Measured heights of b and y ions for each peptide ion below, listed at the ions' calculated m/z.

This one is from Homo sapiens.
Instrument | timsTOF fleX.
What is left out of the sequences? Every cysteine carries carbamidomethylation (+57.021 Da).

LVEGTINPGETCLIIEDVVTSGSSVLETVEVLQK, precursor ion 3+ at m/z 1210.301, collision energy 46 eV
816.483 273 y7
945.507 999 y18 2+
945.525 490 y8
1010.515 236 b10
1058.609 872 y9
1111.563 200 b11

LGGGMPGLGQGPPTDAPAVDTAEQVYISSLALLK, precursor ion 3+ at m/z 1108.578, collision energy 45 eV
683.354 17 b8
731.466 16 y7
844.550 66 y8
868.435 12 b10
875.485 102 y16 2+
925.456 251 b11
959.530 174 y18 2+
995.049 106 y19 2+
1007.614 999 y9
1022.509 51 b12
1052.562 25 y20 2+
1103.086 24 y21 2+
1106.682 11 y10
1119.562 27 b13
1151.612 28 y22 2+
1220.609 57 b14
1228.650 13 y24 2+
1363.783 25 y12
1377.732 25 y27 2+

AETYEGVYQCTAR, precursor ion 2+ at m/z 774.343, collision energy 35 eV
897.425 504 y7
913.394 470 b8
954.446 999 y8
1041.452 369 b9
1083.489 445 y9
1201.483 999 b10

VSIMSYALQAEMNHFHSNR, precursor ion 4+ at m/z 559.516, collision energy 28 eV
859.397 318 y14 2+
902.913 523 y15 2+
911.423 224 y7
968.433 999 y16 2+
1042.464 93 y8